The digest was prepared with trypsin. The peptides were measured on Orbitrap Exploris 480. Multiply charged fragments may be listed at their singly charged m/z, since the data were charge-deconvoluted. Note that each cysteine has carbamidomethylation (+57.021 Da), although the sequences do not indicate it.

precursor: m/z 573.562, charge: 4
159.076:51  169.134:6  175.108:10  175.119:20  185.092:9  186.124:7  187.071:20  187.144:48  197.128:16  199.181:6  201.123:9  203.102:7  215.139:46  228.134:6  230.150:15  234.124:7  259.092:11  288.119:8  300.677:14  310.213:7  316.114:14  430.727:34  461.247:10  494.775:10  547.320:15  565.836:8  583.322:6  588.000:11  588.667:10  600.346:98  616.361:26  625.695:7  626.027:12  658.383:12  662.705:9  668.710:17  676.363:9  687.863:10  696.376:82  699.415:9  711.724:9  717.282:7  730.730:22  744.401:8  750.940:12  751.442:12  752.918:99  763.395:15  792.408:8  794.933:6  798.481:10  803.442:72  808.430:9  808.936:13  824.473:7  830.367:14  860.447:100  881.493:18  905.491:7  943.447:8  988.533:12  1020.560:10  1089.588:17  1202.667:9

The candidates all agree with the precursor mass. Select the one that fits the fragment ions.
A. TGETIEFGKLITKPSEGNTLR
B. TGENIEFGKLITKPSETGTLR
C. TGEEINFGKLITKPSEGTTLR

Best fit: C
b and y ions matched in the spectrum: 6 for A, 19 for B and 22 for C.

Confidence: firm
Peaks accounted for: b2 (159.076), y1 (175.119), y3-H2O++ (186.124), b3 (288.119), int GEE (316.114), y8++ (430.727), y9++ (494.775), y5 (547.320), y16+++ (588.000), y17+++ (625.695), y17+++ isotope (626.027), y12++ (658.383), y18+++ (668.710), y6 (676.363), y19+++ (711.724), y20+++ (730.730), y14++ (750.940), y14++ isotope (751.442), y7 (763.395), b15++ (808.430), b15++ isotope (808.936), y15++ (824.473), b8-H2O (830.367), y8 (860.447), y16++ (881.493), y9 (988.533), y10 (1089.588), y11 (1202.667)